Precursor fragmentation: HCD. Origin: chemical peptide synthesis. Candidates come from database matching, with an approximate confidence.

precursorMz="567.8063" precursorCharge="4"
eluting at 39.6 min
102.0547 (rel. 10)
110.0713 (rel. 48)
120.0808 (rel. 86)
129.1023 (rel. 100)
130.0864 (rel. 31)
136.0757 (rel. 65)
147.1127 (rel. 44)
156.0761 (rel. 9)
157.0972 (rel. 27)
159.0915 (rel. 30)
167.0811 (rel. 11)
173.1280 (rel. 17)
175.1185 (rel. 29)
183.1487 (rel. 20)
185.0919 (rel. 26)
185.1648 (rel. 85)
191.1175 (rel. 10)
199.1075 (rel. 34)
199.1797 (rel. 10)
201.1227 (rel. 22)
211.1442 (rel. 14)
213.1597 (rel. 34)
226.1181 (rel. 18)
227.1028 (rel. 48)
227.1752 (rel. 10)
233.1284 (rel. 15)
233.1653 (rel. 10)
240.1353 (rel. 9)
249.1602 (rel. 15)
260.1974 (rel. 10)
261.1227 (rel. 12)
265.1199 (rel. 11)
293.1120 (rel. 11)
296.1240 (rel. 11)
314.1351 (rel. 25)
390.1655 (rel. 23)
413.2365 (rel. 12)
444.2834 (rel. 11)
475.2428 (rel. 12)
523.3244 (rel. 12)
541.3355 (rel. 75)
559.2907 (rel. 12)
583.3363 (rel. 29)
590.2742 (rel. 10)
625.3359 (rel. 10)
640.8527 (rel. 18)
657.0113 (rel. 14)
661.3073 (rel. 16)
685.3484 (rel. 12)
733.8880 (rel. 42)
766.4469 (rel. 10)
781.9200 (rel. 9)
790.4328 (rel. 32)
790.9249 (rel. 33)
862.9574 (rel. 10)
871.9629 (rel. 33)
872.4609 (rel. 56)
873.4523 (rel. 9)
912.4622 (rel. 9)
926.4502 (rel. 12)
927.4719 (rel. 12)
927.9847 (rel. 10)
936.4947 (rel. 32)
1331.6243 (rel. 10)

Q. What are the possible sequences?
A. VLSPEYLWDDRKPQPPSLK
ID confidence: almost certain, 99%

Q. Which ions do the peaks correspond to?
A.
102.0547: immonium E
129.1023: y1-H2O+
130.0864: y1-NH3+
136.0757: immonium Y
147.1127: y1+
157.0972: int(SP-CO)
159.0915: immonium W
167.0811: int(SP-H2O)
173.1280: int(LS-CO)
185.0919: int(SP)
185.1648: a2+
199.1075: int(PE-CO)
201.1227: int(LS)
213.1597: b2+
226.1181: int(PQ)
227.1028: int(PE)
260.1974: y2+
265.1199: int(EY-CO)
293.1120: int(EY)
296.1240: int(SPE-H2O)
314.1351: int(SPE)
390.1655: int(PEY)
444.2834: y4+
523.3244: y5-H2O+
541.3355: y5+
583.3363: y10++
640.8527: y11++
657.0113: y16+++
733.8880: y12++
766.4469: y7+
781.9200: y13-NH3++
790.4328: y13++
862.9574: y14-H2O++
871.9629: y14++
872.4609: y14++ M+1
936.4947: y15++